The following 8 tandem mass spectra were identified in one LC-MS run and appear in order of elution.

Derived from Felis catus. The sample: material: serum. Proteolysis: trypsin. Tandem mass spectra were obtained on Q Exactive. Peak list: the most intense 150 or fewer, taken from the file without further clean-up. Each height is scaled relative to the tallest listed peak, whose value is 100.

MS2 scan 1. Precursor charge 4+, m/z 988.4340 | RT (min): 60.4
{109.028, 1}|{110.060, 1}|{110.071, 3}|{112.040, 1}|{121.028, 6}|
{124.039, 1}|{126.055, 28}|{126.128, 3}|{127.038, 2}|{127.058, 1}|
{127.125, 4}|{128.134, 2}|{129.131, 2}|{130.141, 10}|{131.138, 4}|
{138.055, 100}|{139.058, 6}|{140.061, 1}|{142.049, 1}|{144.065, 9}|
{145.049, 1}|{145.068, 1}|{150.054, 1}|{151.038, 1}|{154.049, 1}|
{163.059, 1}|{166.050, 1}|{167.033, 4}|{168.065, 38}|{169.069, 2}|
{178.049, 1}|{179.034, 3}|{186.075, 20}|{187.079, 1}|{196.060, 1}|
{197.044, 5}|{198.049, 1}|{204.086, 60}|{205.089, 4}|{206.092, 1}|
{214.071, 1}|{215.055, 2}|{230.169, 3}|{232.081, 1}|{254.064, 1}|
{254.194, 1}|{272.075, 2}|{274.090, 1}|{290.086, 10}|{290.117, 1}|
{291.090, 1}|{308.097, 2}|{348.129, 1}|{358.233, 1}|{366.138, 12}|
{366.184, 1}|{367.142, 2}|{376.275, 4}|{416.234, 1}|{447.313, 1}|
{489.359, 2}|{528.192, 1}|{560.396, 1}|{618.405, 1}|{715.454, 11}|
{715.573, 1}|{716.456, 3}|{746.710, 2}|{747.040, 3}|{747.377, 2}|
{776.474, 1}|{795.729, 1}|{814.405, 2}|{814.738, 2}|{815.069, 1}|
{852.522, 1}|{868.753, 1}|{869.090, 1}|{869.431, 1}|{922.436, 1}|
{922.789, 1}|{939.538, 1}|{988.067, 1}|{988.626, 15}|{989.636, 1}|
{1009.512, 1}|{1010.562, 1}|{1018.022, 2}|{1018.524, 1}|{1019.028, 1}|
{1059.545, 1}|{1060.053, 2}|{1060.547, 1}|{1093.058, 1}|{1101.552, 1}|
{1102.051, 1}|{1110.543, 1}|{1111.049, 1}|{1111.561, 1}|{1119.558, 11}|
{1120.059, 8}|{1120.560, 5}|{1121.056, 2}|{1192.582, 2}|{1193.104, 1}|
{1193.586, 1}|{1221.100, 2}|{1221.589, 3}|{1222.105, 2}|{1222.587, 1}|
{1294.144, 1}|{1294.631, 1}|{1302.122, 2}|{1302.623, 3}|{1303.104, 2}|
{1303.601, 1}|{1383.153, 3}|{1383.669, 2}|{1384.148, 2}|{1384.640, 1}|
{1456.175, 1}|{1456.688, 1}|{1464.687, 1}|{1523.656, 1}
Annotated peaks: imm. H (110.071); reporter ion (126.128); reporter ion (127.125); reporter ion (128.134); reporter ion (129.131); reporter ion (130.141); reporter ion (131.138); oxonium HexNAc fragment (138.055); oxonium HexNAc fragment 13C (139.058); oxonium HexNAc fragment 13C2 (140.061); oxonium HexNAc fragment (144.065); oxonium HexNAc fragment 13C (145.068); oxonium HexNAc-2H2O (168.065); oxonium HexNAc-2H2O 13C (169.069); oxonium HexNAc-H2O (186.075); oxonium HexNAc-H2O 13C (187.079); oxonium HexNAc (204.086); oxonium HexNAc 13C (205.089); oxonium HexNAc 13C2 (206.092); whole tag (230.169); oxonium NeuGc-H2O (290.086); oxonium NeuGc-H2O 13C (291.090); oxonium NeuGc (308.097); oxonium HexHexNAc (366.138); oxonium HexHexNAc 13C (367.142); y1 (376.275); y2 (489.359); y4 (715.454); y4 13C (716.456); Y1+++ (746.710); Y1+++ 13C (747.040); Y1+++ 13C2 (747.377); Y2+++ (814.405); Y2+++ 13C (814.738); Y2+++ 13C2 (815.069); y6 (939.538); Y0++ (1018.022); Y0++ 13C (1018.524); Y0++ 13C2 (1019.028); Y1++ (1119.558); Y1++ 13C (1120.059); Y1++ 13C2 (1120.560); Y1++ 13C3 (1121.056); Y1+Fuc++ (1192.582); Y2++ (1221.100); Y3++ (1302.122); Y3++ 13C (1302.623); Y4++ (1383.153)
Top hit: [+229.1629]-GEN[+1913.6770]FSC[+57.0215]TASHPELK[+229.1629] with an M+2 precursor (90%)
Elemental formula: C155[13C]8H260N26[15N]2O81S
Measured neutral mass: 3949.707 Da (M+2 peak)
Residues the ladder does not order: G1-A8, S9-H10, P11-E12

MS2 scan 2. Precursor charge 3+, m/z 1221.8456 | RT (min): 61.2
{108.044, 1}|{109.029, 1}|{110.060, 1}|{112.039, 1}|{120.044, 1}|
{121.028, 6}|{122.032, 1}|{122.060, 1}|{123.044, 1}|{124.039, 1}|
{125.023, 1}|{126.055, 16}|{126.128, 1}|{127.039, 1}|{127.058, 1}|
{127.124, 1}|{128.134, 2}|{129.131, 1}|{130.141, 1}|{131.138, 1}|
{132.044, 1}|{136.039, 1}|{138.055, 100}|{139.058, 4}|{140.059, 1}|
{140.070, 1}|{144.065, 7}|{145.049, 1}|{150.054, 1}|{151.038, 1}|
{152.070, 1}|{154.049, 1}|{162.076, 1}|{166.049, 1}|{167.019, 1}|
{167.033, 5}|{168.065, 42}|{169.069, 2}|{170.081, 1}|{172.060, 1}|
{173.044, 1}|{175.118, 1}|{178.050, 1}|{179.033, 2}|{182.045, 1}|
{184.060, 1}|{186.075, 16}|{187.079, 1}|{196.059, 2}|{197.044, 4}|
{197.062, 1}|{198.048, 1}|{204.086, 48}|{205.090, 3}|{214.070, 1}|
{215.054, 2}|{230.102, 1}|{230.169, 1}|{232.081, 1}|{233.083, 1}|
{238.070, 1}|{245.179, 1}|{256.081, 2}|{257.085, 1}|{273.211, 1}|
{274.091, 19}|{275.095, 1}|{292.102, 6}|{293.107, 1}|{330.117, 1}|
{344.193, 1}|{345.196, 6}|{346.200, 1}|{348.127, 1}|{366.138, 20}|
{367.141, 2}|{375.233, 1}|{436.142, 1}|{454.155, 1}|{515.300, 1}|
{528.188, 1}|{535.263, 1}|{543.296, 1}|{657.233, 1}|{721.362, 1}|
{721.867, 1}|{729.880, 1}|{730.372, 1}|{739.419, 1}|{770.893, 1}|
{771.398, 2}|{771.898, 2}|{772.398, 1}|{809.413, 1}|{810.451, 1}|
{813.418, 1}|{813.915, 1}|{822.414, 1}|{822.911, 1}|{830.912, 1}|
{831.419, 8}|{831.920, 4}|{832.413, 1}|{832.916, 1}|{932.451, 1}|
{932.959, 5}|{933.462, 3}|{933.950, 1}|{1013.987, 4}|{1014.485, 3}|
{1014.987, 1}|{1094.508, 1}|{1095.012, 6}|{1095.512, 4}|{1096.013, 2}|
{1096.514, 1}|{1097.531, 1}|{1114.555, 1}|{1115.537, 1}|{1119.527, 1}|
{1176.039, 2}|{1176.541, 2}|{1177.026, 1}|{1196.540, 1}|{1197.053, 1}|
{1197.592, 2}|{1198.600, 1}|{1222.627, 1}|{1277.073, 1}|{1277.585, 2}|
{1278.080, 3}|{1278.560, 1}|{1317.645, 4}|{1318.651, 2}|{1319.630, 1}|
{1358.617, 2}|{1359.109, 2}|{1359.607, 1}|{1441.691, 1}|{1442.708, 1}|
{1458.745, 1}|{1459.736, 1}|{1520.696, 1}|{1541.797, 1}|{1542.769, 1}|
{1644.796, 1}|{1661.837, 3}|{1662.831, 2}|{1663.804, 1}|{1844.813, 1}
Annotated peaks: reporter ion (126.128); reporter ion (127.124); reporter ion (128.134); reporter ion (129.131); reporter ion (130.141); reporter ion (131.138); oxonium HexNAc fragment (138.055); oxonium HexNAc fragment 13C (139.058); oxonium HexNAc fragment 13C2 (140.059); oxonium HexNAc fragment (144.065); oxonium HexNAc-2H2O (168.065); oxonium HexNAc-2H2O 13C (169.069); y1 (175.118); oxonium HexNAc-H2O (186.075); oxonium HexNAc-H2O 13C (187.079); oxonium HexNAc (204.086); oxonium HexNAc 13C (205.090); whole tag (230.169); oxonium NeuAc-H2O (274.091); oxonium NeuAc-H2O 13C (275.095); oxonium NeuAc (292.102); oxonium NeuAc 13C (293.107); b1 (345.196); b1 13C (346.200); oxonium HexHexNAc (366.138); oxonium HexHexNAc 13C (367.141); b3 (543.296); Y1++ (831.419); Y1++ 13C (831.920); Y2++ (932.959); Y2++ 13C (933.462); Y3++ (1013.987); Y3++ 13C (1014.485); Y3++ 13C2 (1014.987); Y4++ (1095.012); Y4++ 13C (1095.512); Y4++ 13C2 (1096.013); Y4++ 13C3 (1096.514); Y5++ (1176.039); Y5++ 13C (1176.541); Y1 (1661.837); Y1 13C (1662.831)
Top hit: [+229.1629]-DPTPVAN[+2204.7724]C[+57.0215]TVR (90%)
Elemental formula: C142[13C]4H240N23[15N]O81S
Measured neutral mass: 3662.515 Da
Residues the ladder does not order: P2-T3, P4-V10

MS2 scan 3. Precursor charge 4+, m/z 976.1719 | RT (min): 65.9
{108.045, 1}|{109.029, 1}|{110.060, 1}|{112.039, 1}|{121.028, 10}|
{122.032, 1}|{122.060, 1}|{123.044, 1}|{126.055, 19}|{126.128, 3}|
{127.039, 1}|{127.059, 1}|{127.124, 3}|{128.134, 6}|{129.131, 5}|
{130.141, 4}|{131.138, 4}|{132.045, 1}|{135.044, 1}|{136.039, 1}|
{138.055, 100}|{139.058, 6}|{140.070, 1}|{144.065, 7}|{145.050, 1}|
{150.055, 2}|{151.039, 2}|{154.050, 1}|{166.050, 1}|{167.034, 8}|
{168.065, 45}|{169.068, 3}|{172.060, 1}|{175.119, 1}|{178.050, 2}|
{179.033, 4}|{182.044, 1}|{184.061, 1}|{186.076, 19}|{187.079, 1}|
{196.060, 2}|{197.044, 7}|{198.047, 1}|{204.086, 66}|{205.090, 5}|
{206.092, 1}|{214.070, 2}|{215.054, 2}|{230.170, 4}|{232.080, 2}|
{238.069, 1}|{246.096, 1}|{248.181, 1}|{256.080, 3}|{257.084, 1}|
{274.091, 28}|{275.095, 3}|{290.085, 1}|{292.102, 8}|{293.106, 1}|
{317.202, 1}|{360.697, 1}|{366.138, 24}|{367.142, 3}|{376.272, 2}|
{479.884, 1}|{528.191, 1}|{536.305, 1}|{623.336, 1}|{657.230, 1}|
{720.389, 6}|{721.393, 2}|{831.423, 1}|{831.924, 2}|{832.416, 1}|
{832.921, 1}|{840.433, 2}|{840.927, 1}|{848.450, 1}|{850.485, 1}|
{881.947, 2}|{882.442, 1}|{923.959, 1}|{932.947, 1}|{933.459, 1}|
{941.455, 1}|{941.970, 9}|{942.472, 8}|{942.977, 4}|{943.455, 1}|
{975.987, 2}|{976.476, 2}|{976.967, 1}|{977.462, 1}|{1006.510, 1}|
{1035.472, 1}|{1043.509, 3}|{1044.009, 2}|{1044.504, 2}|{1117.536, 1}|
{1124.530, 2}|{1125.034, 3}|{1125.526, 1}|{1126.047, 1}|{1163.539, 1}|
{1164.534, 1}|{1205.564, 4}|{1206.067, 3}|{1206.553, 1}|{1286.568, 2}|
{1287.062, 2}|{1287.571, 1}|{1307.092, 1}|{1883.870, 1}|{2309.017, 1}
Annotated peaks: reporter ion (126.128); reporter ion (127.124); reporter ion (128.134); reporter ion (129.131); reporter ion (130.141); reporter ion (131.138); oxonium HexNAc fragment (138.055); oxonium HexNAc fragment 13C (139.058); oxonium HexNAc fragment (144.065); oxonium HexNAc-2H2O (168.065); oxonium HexNAc-2H2O 13C (169.068); oxonium HexNAc-H2O (186.076); oxonium HexNAc-H2O 13C (187.079); oxonium HexNAc (204.086); oxonium HexNAc 13C (205.090); oxonium HexNAc 13C2 (206.092); whole tag (230.170); oxonium NeuAc-H2O (274.091); oxonium NeuAc-H2O 13C (275.095); oxonium NeuAc (292.102); oxonium NeuAc 13C (293.106); oxonium HexHexNAc (366.138); oxonium HexHexNAc 13C (367.142); y1 (376.272); oxonium Hex2HexNAc (528.191); oxonium HexHexNAcNeuAc (657.230); y4 (720.389); y4 13C (721.393); Y0++ (840.433); Y0++ 13C (840.927); Y1++ (941.970); Y1++ 13C (942.472); Y1++ 13C2 (942.977); b7-NH3 (943.455); y7 (1006.510); Y2++ (1043.509); Y2++ 13C (1044.009); Y2++ 13C2 (1044.504); Y3++ (1124.530); Y3++ 13C (1125.034); Y3++ 13C2 (1125.526); Y4++ (1205.564); Y4++ 13C (1206.067); b10-H2O (1286.568); b10-H2O 13C (1287.571)
Top hit: [+229.1629]-SGNWSAQPSC[+57.0215]K[+229.1629] carrying about 2222 Da of N-glycan of unsettled composition (90%)
Measured neutral mass: 3900.658 Da

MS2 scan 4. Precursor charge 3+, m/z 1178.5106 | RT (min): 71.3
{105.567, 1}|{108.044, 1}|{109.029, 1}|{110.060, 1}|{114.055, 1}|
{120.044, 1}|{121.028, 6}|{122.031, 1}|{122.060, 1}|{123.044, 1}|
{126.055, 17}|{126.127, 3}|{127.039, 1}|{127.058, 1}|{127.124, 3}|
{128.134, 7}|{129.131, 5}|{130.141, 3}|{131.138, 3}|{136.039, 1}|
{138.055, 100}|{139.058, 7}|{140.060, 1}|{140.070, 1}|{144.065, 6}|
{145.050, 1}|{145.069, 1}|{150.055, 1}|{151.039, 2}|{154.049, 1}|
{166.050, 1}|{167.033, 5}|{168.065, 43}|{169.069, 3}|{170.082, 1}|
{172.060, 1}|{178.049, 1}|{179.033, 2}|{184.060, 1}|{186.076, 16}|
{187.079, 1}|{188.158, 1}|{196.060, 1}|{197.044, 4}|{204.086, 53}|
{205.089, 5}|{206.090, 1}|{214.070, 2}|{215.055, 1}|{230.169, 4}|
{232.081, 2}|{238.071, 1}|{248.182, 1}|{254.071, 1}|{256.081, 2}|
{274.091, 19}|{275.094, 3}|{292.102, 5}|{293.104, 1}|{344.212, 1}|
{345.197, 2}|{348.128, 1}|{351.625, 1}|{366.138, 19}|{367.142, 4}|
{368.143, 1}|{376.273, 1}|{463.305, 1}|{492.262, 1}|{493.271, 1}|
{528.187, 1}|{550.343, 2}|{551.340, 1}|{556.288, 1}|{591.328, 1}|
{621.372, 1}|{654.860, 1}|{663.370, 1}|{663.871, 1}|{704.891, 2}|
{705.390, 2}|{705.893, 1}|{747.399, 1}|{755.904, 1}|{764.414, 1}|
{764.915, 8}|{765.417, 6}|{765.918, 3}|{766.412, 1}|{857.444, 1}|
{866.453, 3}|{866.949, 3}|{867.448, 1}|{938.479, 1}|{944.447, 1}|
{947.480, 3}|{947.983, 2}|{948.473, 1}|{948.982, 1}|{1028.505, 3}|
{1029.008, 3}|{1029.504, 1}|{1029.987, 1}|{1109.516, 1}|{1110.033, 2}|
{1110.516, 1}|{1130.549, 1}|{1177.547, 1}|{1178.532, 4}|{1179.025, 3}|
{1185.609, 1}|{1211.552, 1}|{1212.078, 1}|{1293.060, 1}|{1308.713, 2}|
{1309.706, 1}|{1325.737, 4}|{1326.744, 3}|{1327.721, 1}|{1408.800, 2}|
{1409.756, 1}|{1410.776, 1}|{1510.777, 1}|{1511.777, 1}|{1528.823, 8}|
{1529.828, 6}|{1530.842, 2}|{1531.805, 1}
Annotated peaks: reporter ion (126.127); reporter ion (127.124); reporter ion (128.134); reporter ion (129.131); reporter ion (130.141); reporter ion (131.138); oxonium HexNAc fragment (138.055); oxonium HexNAc fragment 13C (139.058); oxonium HexNAc fragment 13C2 (140.060); oxonium HexNAc fragment (144.065); oxonium HexNAc fragment 13C (145.069); oxonium HexNAc-2H2O (168.065); oxonium HexNAc-2H2O 13C (169.069); oxonium HexNAc-H2O (186.076); oxonium HexNAc-H2O 13C (187.079); oxonium HexNAc (204.086); oxonium HexNAc 13C (205.089); oxonium HexNAc 13C2 (206.090); whole tag (230.169); oxonium NeuAc-H2O (274.091); oxonium NeuAc-H2O 13C (275.094); oxonium NeuAc (292.102); oxonium NeuAc 13C (293.104); b1 (345.197); oxonium HexHexNAc (366.138); oxonium HexHexNAc 13C (367.142); oxonium HexHexNAc 13C2 (368.143); y1 (376.273); b2 (492.262); y3 (550.343); b3 (591.328); Y0++ (663.370); Y0++ 13C (663.871); b4 (705.390); Y1++ (764.915); Y1++ 13C (765.417); Y1++ 13C2 (765.918); Y2++ (866.453); Y2++ 13C (866.949); Y2++ 13C2 (867.448); Y3++ (947.480); Y3++ 13C (947.983); Y4++ (1028.505); Y4++ 13C (1029.008); Y4++ 13C2 (1029.504); Y0 (1325.737); Y0 13C (1326.744); Y1 (1528.823); Y1 13C (1529.828); Y1 13C2 (1530.842)
Top hit: [+229.1629]-DFVNASSK[+229.1629], glycosylated (about 2206 Da of glycan, composition uncertain), taking the precursor as the M+2 isotope peak (90%)
Measured neutral mass: 3532.510 Da

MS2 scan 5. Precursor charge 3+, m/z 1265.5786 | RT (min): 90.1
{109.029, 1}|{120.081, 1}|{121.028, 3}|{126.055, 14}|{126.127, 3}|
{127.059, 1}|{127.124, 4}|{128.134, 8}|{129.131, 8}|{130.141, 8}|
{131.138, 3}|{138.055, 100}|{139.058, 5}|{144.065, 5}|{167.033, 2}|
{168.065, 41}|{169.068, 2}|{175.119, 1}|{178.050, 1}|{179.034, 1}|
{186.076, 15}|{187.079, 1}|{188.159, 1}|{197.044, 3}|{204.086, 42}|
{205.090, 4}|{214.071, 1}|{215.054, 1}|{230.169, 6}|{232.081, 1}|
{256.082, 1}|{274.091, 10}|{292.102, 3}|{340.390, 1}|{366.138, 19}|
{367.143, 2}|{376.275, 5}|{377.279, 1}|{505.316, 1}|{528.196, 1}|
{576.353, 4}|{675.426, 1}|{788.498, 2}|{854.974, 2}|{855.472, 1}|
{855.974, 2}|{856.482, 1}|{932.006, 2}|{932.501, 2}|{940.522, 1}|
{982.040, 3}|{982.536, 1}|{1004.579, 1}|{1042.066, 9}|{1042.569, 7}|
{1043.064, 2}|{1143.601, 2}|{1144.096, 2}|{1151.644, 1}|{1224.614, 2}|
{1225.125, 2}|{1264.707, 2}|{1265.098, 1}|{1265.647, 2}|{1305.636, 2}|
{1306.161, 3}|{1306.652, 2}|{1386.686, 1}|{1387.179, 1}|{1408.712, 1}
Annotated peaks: reporter ion (126.127); reporter ion (127.124); reporter ion (128.134); reporter ion (129.131); reporter ion (130.141); reporter ion (131.138); oxonium HexNAc fragment (138.055); oxonium HexNAc fragment 13C (139.058); oxonium HexNAc fragment (144.065); oxonium HexNAc-2H2O (168.065); oxonium HexNAc-2H2O 13C (169.068); oxonium HexNAc-H2O (186.076); oxonium HexNAc-H2O 13C (187.079); oxonium HexNAc (204.086); oxonium HexNAc 13C (205.090); whole tag (230.169); oxonium NeuAc-H2O (274.091); oxonium NeuAc (292.102); oxonium HexHexNAc (366.138); oxonium HexHexNAc 13C (367.143); y1 (376.275); y1 13C (377.279); y3 (576.353); y5 (788.498); Y1++ (1042.066); Y1++ 13C (1042.569); Y1++ 13C2 (1043.064); Y2++ (1143.601); Y2++ 13C (1144.096); Y3++ (1224.614); Y3++ 13C (1225.125); Y4++ (1305.636); Y5++ (1386.686); Y5++ 13C (1387.179)
Top hit: [+229.1629]-GN[+1913.6770]QSLFTDLVAEK[+229.1629] with an M+1 precursor (90%)
Elemental formula: C151[13C]8H259N23[15N]2O79
Measured neutral mass: 3793.714 Da (M+1 peak)
Residues the ladder does not order: G1-D8, L9-V10, A11-E12

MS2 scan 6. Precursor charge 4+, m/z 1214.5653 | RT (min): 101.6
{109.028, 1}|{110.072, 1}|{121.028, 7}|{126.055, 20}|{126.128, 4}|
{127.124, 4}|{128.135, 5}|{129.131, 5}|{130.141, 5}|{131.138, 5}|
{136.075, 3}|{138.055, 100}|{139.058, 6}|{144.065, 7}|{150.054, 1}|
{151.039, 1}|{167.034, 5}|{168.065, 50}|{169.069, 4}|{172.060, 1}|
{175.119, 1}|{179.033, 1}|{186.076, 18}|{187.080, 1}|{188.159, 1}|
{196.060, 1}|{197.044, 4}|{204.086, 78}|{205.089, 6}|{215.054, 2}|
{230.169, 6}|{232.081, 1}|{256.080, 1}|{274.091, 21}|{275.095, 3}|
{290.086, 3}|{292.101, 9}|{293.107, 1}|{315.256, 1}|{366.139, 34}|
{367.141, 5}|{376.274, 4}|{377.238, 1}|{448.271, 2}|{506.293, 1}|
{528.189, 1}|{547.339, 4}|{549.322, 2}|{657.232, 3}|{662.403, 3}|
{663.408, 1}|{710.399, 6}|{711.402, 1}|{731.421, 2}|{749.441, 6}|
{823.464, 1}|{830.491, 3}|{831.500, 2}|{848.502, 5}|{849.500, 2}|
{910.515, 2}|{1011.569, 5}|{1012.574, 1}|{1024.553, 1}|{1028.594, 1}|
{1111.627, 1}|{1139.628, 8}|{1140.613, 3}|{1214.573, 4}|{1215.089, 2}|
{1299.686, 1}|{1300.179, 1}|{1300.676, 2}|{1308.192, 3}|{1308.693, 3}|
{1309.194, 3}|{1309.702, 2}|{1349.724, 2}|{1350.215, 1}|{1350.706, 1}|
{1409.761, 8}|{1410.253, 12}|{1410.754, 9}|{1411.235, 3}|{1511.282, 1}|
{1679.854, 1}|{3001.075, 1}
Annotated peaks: reporter ion (126.128); reporter ion (127.124); reporter ion (128.135); reporter ion (129.131); reporter ion (130.141); reporter ion (131.138); imm. Y (136.075); oxonium HexNAc fragment (138.055); oxonium HexNAc fragment 13C (139.058); oxonium HexNAc fragment (144.065); oxonium HexNAc-2H2O (168.065); oxonium HexNAc-2H2O 13C (169.069); oxonium HexNAc-H2O (186.076); oxonium HexNAc-H2O 13C (187.080); oxonium HexNAc (204.086); oxonium HexNAc 13C (205.089); whole tag (230.169); oxonium NeuAc-H2O (274.091); oxonium NeuAc-H2O 13C (275.095); oxonium NeuAc (292.101); oxonium NeuAc 13C (293.107); oxonium HexHexNAc (366.139); oxonium HexHexNAc 13C (367.141); y1 (376.274); b2 (448.271); oxonium Hex2HexNAc (528.189); y3 (547.339); b3 (549.322); oxonium HexHexNAcNeuAc (657.232); b4 (662.403); b4 13C (663.408); y4 (710.399); y4 13C (711.402); b5-H2O (731.421); b5 (749.441); b6-H2O (830.491); b6-H2O 13C (831.500); b6 (848.502); b6 13C (849.500); y6 (910.515); b7 (1011.569); b7 13C (1012.574); a8 (1111.627); b8 (1139.628); Y0++ (1308.192); Y0++ 13C (1308.693); Y0++ 13C2 (1309.194); Y0++ 13C3 (1309.702); Y1++ (1409.761); Y1++ 13C (1410.253); Y1++ 13C2 (1410.754)
Top hit: [+229.1629]-FATLSVYQPLAGN[+2237.7827]NSIYGNK[+229.1629] with an M+2 precursor (90%)
Elemental formula: C199[13C]8H328N32[15N]2O97
Measured neutral mass: 4854.232 Da (M+2 peak)
Residues the ladder does not order: F1-A2, P9-N14, S15-I16, G18-N19

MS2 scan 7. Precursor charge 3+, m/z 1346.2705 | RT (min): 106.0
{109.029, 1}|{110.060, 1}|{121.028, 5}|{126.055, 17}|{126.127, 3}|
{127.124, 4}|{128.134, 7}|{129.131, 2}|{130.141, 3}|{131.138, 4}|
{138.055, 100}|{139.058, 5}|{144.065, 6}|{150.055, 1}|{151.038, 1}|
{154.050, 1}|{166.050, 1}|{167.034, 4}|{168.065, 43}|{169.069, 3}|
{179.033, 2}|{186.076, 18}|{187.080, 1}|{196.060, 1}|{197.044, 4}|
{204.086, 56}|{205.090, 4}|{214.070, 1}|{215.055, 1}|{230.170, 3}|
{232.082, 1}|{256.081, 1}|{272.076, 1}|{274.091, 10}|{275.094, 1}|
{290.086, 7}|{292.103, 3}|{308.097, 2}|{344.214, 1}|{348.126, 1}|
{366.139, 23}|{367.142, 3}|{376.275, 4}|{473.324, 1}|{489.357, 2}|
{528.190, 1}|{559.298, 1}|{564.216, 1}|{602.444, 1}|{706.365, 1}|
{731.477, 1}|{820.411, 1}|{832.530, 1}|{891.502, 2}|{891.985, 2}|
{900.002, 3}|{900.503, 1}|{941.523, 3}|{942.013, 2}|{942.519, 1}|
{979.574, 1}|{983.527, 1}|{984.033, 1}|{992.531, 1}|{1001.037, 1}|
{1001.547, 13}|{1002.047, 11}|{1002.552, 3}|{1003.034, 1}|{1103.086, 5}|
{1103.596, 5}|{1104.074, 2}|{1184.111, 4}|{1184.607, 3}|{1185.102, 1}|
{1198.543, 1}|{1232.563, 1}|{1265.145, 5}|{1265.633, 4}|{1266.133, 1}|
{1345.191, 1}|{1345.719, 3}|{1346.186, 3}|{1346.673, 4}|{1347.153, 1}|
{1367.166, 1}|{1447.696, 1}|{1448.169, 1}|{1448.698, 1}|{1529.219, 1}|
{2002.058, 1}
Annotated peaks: reporter ion (126.127); reporter ion (127.124); reporter ion (128.134); reporter ion (129.131); reporter ion (130.141); reporter ion (131.138); oxonium HexNAc fragment (138.055); oxonium HexNAc fragment 13C (139.058); oxonium HexNAc fragment (144.065); oxonium HexNAc-2H2O (168.065); oxonium HexNAc-2H2O 13C (169.069); oxonium HexNAc-H2O (186.076); oxonium HexNAc-H2O 13C (187.080); oxonium HexNAc (204.086); oxonium HexNAc 13C (205.090); whole tag (230.170); oxonium NeuAc-H2O (274.091); oxonium NeuAc-H2O 13C (275.094); oxonium NeuAc (292.103); oxonium HexHexNAc (366.139); oxonium HexHexNAc 13C (367.142); y1 (376.275); y2 (489.357); oxonium Hex2HexNAc (528.190); y5 (832.530); Y0++ (900.002); Y0++ 13C (900.503); Y1++ (1001.547); Y1++ 13C (1002.047); Y1++ 13C2 (1002.552); Y2++ (1103.086); Y2++ 13C (1103.596); Y3++ (1184.111); Y3++ 13C (1184.607); Y3++ 13C2 (1185.102); Y4++ (1265.145)
Top hit: [+229.1629]-NTNFNFTELLK[+229.1629] with an N-glycan of about 2238 Da, composition not settled (90%)
Measured neutral mass: 4035.790 Da

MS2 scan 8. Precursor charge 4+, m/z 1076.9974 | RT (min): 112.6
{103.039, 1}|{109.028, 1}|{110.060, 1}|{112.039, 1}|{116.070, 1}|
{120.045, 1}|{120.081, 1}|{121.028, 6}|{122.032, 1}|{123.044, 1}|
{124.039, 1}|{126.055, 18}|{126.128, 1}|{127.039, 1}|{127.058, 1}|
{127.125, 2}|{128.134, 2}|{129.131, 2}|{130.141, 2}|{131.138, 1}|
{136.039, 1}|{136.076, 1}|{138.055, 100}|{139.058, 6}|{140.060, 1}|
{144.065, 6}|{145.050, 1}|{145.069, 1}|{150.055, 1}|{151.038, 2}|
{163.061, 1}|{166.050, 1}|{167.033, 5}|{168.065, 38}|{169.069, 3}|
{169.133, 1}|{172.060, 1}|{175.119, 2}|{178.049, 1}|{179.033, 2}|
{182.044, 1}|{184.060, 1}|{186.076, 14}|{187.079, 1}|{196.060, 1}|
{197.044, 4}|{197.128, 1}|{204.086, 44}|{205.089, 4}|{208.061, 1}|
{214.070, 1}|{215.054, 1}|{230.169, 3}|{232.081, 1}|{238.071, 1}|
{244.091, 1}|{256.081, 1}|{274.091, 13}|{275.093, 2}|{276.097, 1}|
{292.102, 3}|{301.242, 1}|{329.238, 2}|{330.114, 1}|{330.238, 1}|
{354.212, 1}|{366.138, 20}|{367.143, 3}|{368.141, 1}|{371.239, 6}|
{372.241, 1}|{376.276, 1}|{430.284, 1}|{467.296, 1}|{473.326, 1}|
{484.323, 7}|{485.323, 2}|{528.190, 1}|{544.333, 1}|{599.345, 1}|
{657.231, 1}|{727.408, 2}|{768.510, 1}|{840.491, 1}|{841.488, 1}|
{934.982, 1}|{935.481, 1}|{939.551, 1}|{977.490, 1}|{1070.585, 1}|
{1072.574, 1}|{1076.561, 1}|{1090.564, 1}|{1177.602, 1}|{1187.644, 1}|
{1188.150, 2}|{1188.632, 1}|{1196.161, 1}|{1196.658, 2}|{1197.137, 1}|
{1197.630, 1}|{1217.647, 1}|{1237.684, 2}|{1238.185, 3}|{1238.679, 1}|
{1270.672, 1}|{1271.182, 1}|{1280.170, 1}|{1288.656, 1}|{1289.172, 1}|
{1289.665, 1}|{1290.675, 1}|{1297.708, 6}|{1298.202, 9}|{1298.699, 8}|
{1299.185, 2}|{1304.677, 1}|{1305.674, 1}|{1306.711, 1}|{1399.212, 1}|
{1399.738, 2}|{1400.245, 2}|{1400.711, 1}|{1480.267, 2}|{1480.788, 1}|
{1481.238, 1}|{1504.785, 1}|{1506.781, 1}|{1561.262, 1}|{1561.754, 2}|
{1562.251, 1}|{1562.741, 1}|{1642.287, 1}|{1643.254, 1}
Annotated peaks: reporter ion (126.128); reporter ion (127.125); reporter ion (128.134); reporter ion (129.131); reporter ion (130.141); reporter ion (131.138); oxonium HexNAc fragment (138.055); oxonium HexNAc fragment 13C (139.058); oxonium HexNAc fragment 13C2 (140.060); oxonium HexNAc fragment (144.065); oxonium HexNAc fragment 13C (145.069); oxonium HexNAc-2H2O (168.065); oxonium HexNAc-2H2O 13C (169.069); internal PV-CO (169.133); y1 (175.119); oxonium HexNAc-H2O (186.076); oxonium HexNAc-H2O 13C (187.079); internal PV (197.128); oxonium HexNAc (204.086); oxonium HexNAc 13C (205.089); whole tag (230.169); internal NE (244.091); oxonium NeuAc-H2O (274.091); oxonium NeuAc-H2O 13C (275.093); oxonium NeuAc-H2O 13C2 (276.097); oxonium NeuAc (292.102); a1 (301.242); b1 (329.238); b1 13C (330.238); y3-NH3 (354.212); oxonium HexHexNAc (366.138); oxonium HexHexNAc 13C (367.143); y3 (371.239); y3 13C (372.241); y4 (484.323); y4 13C (485.323); y5 (599.345); y6 (727.408); y7 (840.491); y7 13C (841.488); Y0++ (1196.161); Y0++ 13C (1196.658); Y1++ (1297.708); Y1++ 13C (1298.202); Y1++ 13C2 (1298.699); Y3++ (1480.267)
Top hit: [+229.1629]-VTN[+1913.6770]ETLSLSFMVLQDIPVR (90%)
Elemental formula: C177[13C]4H299N30[15N]O85S
Measured neutral mass: 4303.960 Da
Residues the ladder does not order: T2-V12, P17-V18